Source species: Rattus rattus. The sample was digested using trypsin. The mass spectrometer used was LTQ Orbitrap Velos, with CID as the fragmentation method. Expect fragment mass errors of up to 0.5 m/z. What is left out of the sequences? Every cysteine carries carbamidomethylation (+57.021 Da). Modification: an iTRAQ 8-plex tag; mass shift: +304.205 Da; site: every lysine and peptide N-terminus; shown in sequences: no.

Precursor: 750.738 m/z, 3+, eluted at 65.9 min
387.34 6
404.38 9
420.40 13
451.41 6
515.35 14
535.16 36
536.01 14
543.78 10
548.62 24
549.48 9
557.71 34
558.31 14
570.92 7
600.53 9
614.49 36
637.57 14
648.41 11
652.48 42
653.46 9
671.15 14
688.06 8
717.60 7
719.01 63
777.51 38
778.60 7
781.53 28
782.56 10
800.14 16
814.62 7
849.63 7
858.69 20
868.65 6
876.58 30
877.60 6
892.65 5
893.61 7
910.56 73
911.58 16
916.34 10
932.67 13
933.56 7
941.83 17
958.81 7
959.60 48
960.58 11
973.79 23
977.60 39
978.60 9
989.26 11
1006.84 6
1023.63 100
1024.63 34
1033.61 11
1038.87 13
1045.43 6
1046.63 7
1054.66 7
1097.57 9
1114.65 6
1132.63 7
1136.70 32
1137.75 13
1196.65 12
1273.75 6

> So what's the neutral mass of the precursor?
2249.192 Da, which is the difference m/z − 1.00728 multiplied by 3.

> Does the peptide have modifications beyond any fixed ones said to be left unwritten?
No, none.

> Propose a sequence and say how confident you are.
{"DDLEVTHLIEEHQLVR": "secure"}

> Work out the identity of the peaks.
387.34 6 y3
404.38 9 unassigned
420.40 13 b1
451.41 6 unassigned
515.35 14 y4
535.16 36 y13 3+ or b2
536.01 14 unassigned
543.78 10 unassigned
548.62 24 unassigned
549.48 9 unassigned
557.71 34 b7 2+
558.31 14 unassigned
570.92 7 unassigned
600.53 9 unassigned
614.49 36 b8 2+
637.57 14 y10 2+
648.41 11 b3
652.48 42 y5
653.46 9 y5 M+1
671.15 14 b9 2+
688.06 8 y11 2+
717.60 7 unassigned
719.01 63 unassigned
777.51 38 b4
778.60 7 b4 M+1
781.53 28 y6
782.56 10 y6 M+1
800.14 16 b11 2+
814.62 7 unassigned
849.63 7 y14-H2O 2+
858.69 20 y14 2+
868.65 6 b12 2+
876.58 30 b5
877.60 6 b5 M+1
892.65 5 unassigned
893.61 7 y7-NH3
910.56 73 y7
911.58 16 y7 M+1
916.34 10 y15 2+
932.67 13 b13 2+
933.56 7 unassigned
941.83 17 unassigned
958.81 7 unassigned
959.60 48 b6-H2O
960.58 11 b6-H2O M+1
973.79 23 unassigned
977.60 39 b6
978.60 9 b6 M+1
989.26 11 b14 2+
1006.84 6 unassigned
1023.63 100 y8
1024.63 34 y8 M+1
1033.61 11 unassigned
1038.87 13 b15 2+
1045.43 6 unassigned
1046.63 7 unassigned
1054.66 7 unassigned
1097.57 9 unassigned
1114.65 6 b7
1132.63 7 unassigned
1136.70 32 y9
1137.75 13 y9 M+1
1196.65 12 unassigned
1273.75 6 y10

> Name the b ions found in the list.
b1, b3, b4, b5, b6, b7, b8, b9, b11, b12, b13, b14 and b15.

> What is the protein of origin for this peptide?
Ro60, Y RNA binding protein (Ro60, A0ABK0LK12, Rattus norvegicus), residues 261 to 276.